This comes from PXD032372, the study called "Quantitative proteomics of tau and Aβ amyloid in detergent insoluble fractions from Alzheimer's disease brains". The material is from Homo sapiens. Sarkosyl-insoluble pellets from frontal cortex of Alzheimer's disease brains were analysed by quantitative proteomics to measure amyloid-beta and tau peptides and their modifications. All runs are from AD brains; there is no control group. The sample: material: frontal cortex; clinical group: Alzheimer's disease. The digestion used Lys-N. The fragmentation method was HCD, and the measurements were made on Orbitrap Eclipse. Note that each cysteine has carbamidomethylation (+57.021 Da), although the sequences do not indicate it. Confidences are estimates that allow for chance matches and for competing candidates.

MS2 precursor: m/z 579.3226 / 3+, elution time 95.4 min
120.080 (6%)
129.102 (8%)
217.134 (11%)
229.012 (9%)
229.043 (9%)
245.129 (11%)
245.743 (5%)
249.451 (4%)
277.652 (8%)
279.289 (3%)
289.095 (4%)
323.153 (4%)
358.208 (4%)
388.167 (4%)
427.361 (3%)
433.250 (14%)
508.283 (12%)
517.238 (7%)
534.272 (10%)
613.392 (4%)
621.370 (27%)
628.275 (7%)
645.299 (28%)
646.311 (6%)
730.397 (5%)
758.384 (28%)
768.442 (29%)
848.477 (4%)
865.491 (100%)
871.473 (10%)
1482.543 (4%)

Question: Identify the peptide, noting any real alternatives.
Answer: KEVCQLLPFLVRYA
Match probability: 99%

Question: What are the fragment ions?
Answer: 120.08 is Imm-F | 217.13 is PF-CO internal | 245.13 is PF internal | 289.10 is CQ internal | 323.15 is b5²⁺ | 358.21 is LPF internal | 433.25 is y7²⁺ | 508.28 is y4 | 517.24 is b4 | 621.37 is y5 | 628.28 is b5-NH3 | 645.30 is b5 | 758.38 is b6 | 768.44 is y6 | 848.48 is y7-NH3 | 865.49 is y7 | 871.47 is b7

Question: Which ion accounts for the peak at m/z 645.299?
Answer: It is b5 at m/z 645.299: the first 5 residues (KEVCQ), charge 1+.

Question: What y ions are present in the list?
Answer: y4, y5, y6 and y7.